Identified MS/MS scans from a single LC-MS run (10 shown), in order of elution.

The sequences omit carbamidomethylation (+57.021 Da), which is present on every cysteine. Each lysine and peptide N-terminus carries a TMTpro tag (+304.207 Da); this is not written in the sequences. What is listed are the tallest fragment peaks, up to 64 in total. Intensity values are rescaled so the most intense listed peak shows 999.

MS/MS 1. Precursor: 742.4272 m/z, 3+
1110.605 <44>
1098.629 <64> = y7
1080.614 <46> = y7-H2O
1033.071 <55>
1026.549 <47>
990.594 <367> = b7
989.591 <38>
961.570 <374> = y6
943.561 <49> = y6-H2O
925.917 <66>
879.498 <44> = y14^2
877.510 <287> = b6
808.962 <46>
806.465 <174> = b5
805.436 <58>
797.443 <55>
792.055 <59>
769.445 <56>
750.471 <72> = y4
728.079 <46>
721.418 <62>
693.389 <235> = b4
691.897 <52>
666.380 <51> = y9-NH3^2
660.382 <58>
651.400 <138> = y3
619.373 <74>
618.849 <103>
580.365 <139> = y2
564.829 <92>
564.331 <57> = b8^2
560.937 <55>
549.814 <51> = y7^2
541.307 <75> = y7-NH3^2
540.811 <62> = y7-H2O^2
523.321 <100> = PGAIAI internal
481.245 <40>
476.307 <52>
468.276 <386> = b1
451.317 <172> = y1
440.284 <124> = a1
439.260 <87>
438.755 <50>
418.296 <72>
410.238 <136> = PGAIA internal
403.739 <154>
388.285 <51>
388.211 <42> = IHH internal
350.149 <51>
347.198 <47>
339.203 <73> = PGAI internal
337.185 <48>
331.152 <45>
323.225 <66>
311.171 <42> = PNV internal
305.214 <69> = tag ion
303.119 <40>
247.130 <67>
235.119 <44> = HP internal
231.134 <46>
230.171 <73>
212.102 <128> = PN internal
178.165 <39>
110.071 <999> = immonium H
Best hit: YPGAIAIHHPNVAEK (prob. 0.99)
Formula: C90[13C]14H163N23[15N]4O26
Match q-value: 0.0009
Order not shown by the fragments: P2-A4, P10-N11

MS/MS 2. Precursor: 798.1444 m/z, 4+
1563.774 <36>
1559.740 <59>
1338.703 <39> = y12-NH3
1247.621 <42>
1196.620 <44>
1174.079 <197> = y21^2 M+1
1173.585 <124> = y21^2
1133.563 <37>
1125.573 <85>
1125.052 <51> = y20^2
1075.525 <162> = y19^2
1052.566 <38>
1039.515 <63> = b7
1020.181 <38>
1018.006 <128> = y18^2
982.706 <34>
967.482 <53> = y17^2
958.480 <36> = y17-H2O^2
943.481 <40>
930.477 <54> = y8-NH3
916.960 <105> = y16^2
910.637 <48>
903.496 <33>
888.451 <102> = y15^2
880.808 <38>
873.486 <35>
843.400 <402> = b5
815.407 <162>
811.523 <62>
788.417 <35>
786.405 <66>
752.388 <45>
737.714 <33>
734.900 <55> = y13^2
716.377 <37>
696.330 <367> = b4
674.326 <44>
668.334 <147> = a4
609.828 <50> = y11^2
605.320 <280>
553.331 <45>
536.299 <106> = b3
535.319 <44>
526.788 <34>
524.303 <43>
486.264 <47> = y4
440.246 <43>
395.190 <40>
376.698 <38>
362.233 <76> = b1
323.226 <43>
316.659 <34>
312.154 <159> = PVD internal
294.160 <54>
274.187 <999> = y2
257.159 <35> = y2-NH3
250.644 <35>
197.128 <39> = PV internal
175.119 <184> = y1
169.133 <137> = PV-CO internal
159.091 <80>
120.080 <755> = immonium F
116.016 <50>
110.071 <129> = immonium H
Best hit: GSSCFPVDTTGFCLHSAIYAARPDVR picked at isotope +1 (prob. 0.99)
Formula: C133[13C]7H215N37[15N]2O42S2
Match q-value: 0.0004
Order not shown by the fragments: F12-C13, L14-H15, S16-R22, P23-D24

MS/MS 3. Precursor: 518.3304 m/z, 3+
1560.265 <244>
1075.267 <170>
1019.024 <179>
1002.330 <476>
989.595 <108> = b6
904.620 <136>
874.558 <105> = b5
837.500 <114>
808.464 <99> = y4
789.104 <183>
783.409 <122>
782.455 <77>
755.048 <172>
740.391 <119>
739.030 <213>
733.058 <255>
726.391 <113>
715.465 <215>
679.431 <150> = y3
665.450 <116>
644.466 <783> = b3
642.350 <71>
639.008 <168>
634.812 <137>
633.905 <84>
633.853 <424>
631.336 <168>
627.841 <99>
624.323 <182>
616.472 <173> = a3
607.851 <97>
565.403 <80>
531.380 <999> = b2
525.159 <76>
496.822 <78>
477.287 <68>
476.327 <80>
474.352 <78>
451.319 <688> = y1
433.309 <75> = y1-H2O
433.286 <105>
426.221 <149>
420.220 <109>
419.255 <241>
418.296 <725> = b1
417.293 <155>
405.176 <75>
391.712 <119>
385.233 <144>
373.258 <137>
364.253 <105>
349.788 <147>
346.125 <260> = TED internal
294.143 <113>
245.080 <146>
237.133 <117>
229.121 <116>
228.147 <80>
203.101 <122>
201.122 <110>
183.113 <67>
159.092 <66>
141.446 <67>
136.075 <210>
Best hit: LLITEDLK (prob. 0.99)
Formula: C59[13C]14H127N11[15N]4O20
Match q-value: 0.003
Order not shown by the fragments: none

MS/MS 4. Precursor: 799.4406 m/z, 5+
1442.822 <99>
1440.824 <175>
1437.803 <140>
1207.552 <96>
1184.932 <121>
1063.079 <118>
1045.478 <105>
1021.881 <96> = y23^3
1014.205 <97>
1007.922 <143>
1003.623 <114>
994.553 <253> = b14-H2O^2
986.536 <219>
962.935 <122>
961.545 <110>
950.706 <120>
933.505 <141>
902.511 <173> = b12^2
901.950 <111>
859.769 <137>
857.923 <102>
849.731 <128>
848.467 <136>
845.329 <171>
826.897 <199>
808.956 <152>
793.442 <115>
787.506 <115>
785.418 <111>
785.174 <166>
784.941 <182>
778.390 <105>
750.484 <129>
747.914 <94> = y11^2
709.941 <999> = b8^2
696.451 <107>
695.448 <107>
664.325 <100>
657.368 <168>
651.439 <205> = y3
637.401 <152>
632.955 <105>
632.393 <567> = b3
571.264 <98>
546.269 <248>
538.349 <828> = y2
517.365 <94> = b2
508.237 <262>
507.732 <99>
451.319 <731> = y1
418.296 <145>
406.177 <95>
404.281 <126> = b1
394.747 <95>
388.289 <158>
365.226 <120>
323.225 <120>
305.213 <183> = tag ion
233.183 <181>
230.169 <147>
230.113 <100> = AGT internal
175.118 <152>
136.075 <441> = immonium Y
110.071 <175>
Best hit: VIDPVTGKPCAGTTYLESPLSSETTQLSK picked at isotope +1 (prob. 0.90)
Formula: C157[13C]21H294N36[15N]6O57S
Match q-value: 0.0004
Order not shown by the fragments: P4-T6, G7-K8, P9-G12, T13-S18, P19-Q26

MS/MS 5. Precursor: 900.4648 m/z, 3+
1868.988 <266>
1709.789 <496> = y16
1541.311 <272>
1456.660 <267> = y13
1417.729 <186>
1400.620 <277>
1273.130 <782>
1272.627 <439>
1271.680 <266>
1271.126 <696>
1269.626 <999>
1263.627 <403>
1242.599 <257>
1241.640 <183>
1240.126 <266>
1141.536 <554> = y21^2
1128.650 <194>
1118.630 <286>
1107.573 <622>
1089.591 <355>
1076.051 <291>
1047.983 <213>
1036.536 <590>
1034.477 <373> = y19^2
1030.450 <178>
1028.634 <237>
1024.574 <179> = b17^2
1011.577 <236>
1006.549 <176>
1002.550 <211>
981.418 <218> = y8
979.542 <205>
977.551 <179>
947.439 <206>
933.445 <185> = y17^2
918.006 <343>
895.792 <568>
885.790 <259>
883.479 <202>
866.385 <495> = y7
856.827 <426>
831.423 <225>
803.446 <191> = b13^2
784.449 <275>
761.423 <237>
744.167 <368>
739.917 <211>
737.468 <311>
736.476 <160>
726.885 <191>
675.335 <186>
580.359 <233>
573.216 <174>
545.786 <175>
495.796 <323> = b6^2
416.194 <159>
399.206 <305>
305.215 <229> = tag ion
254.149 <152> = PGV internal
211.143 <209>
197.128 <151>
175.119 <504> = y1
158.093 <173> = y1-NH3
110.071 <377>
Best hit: ILTSDRPGVFSAGLDLTEMCGR (prob. 0.85); anything else (prob. 0.15)
Formula: C109[13C]7H192N30[15N]2O37S2
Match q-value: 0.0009
Order not shown by the fragments: L2-T3, S4-D5, P7-V9, F10-G13, L16-T17, E18-G21

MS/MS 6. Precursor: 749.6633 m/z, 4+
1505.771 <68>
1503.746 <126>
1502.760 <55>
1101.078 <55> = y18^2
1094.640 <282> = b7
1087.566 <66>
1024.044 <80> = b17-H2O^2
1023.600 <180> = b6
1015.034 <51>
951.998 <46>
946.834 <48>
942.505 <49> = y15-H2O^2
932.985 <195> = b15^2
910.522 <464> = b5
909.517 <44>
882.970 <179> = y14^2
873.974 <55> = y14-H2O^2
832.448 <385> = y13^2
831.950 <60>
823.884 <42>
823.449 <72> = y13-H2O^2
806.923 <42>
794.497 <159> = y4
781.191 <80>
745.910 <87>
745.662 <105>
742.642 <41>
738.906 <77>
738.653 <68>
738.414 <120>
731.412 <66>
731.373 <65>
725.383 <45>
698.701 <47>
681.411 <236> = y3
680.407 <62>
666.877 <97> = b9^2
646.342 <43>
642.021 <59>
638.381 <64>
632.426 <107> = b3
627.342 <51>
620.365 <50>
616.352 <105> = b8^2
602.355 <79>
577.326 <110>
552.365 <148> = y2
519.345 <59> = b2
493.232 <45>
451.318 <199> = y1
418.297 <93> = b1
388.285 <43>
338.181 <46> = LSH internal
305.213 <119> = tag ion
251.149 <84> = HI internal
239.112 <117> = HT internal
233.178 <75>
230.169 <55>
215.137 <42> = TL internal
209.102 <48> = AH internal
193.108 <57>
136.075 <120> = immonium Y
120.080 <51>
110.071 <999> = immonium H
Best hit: LTLYDIAHTPGVAADLSHIETK, carrying a sodium ion in place of a proton (+21.982 Da) at an undetermined site (prob. 0.90)

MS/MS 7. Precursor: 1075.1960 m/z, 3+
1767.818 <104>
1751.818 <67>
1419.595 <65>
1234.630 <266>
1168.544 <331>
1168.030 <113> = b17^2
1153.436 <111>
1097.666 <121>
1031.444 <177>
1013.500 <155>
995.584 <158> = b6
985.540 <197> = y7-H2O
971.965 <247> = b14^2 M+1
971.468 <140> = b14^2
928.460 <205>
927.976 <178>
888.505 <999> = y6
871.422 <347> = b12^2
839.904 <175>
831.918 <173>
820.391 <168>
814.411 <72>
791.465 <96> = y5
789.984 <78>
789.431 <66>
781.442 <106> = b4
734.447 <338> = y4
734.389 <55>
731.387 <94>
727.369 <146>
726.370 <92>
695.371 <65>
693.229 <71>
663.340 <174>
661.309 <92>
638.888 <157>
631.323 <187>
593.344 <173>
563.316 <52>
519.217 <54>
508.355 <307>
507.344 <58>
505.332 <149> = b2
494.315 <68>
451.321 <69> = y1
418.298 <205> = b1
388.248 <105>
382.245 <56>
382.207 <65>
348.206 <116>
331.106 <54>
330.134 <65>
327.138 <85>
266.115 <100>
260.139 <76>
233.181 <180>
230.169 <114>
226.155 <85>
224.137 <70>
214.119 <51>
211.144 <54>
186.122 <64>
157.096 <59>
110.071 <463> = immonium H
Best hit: LSEFLTTSCCTHLSFMDPGPEGK picked at isotope +1 (prob. 0.90)
Formula: C128[13C]14H222N30[15N]4O44S3
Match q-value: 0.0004
Order not shown by the fragments: E3-F4, L5-T6, T7-H12, L13-S14, F15-D17, P20-G22

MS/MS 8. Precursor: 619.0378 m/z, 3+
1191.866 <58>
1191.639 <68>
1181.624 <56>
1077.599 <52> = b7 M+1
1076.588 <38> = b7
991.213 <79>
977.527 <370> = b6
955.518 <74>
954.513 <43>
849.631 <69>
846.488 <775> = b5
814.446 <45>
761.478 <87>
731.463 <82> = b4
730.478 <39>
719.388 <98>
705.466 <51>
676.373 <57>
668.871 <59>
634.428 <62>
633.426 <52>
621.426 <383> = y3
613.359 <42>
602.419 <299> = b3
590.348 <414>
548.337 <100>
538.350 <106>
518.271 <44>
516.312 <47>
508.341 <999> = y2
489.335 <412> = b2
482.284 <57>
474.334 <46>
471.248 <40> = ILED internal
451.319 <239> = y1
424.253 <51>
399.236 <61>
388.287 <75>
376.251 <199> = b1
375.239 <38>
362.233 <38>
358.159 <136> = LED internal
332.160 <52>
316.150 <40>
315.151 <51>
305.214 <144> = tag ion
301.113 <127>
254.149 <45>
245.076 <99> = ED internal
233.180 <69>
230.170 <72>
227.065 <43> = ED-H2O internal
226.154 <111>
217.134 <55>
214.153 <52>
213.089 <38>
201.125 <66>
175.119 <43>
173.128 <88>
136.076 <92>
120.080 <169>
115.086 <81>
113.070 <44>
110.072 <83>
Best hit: AILEDMVRLGK picked at isotope +2 (prob. 0.90)
Formula: C70[13C]14H147N17[15N]4O22S
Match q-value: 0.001
Order not shown by the fragments: none

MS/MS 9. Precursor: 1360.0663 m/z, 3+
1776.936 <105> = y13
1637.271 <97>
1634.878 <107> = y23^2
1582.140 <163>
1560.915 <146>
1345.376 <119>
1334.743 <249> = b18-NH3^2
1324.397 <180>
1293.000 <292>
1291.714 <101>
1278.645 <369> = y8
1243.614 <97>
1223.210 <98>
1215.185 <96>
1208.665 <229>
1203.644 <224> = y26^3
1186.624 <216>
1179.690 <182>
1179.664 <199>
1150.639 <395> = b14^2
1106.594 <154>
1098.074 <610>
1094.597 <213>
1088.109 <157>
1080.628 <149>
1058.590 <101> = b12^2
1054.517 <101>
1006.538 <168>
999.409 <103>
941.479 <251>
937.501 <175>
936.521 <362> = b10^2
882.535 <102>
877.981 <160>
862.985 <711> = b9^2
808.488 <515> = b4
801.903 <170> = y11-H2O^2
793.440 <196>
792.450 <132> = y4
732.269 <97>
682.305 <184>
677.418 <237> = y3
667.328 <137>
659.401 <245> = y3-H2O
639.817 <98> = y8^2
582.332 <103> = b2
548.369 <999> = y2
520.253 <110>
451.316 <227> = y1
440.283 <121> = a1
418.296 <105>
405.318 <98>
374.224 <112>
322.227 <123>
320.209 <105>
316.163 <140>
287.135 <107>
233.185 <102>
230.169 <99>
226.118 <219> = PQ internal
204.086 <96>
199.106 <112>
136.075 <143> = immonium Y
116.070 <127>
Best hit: YNILPEKEEFPFALGVQTLPQTCDEPK picked at isotope +2 (prob. 0.90)
Formula: C168[13C]21H294N36[15N]6O54S
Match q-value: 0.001
Order not shown by the fragments: P5-E9, P11-F12, A13-L14, G15-L19, P20-C23

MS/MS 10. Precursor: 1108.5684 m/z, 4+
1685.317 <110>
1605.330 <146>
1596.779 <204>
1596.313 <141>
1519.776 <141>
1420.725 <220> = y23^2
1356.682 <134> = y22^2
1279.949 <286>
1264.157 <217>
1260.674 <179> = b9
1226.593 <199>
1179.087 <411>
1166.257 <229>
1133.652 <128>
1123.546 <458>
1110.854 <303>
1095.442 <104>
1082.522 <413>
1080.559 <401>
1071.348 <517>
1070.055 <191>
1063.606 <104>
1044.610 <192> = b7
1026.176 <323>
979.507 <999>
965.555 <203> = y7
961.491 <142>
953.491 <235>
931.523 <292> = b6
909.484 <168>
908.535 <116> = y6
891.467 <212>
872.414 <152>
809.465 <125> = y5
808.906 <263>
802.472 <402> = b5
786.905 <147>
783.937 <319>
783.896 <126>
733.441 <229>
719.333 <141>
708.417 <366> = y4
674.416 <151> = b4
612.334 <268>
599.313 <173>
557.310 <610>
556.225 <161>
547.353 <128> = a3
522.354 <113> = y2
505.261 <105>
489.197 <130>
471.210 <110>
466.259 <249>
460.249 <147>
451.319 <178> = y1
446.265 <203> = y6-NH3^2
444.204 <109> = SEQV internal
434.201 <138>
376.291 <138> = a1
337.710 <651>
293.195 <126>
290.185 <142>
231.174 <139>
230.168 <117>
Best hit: VGNVQELSELSEQVLETLHDAMHETLCPGVTDAAK picked at isotope +2 (prob. 0.90)
Formula: C177[13C]14H312N46[15N]4O65S2
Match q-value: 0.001
Order not shown by the fragments: V1-V4, S8-E9, L10-E12, V14-P28, D32-A33

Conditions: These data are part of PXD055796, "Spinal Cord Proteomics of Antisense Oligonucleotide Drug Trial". Species: Homo sapiens. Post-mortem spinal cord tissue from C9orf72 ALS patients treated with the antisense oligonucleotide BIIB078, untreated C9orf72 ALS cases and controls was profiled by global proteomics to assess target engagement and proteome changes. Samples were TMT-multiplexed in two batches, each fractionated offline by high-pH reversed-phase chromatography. Sample details: run type: fraction series; material: spinal cord tissue; extract: high-pH reversed-phase peptide fraction; fraction: 06. The proteins had been digested by trypsin. The peptide ions were fragmented by HCD; the mass spectrometer was Orbitrap Astral.